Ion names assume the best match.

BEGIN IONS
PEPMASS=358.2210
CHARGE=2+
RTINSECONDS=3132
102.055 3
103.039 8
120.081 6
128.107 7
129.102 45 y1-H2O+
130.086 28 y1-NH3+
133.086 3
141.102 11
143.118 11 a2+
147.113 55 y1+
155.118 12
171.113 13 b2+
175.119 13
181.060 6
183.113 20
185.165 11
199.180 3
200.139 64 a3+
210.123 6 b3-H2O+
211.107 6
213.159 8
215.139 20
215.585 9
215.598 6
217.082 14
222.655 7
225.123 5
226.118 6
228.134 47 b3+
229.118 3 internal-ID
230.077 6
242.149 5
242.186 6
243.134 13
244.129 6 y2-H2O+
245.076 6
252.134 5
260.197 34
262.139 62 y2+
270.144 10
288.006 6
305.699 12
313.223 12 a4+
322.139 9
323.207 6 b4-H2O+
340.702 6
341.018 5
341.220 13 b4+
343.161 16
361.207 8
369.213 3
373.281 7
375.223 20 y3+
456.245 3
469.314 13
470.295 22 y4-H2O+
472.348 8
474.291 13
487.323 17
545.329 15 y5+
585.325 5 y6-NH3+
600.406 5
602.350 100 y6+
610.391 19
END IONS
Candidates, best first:
1. IGGLIDK [near certain, 99%]
Mods: none | Calculated mass: 714.4276 Da | Mass error: -0.2 ppm | Observed mass: 714.427 Da | Stretches of unproven order: none

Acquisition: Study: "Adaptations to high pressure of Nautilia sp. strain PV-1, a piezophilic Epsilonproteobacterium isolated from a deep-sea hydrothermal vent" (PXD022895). The sample originates from Nautilia sp. PV-1. Cells lysed in Laemmli buffer with sonication and urea, SDS-PAGE gel bands trypsin-digested, peptides desalted on a precolumn and separated on a 75 µm nano column; label-free spectral counting on Q Exactive HF with nanoelectrospray. Recorded for this sample: strain: PV-1; material: cells; genome: NZ_CP026530. Cleaved with trypsin. Measured on Q Exactive HF.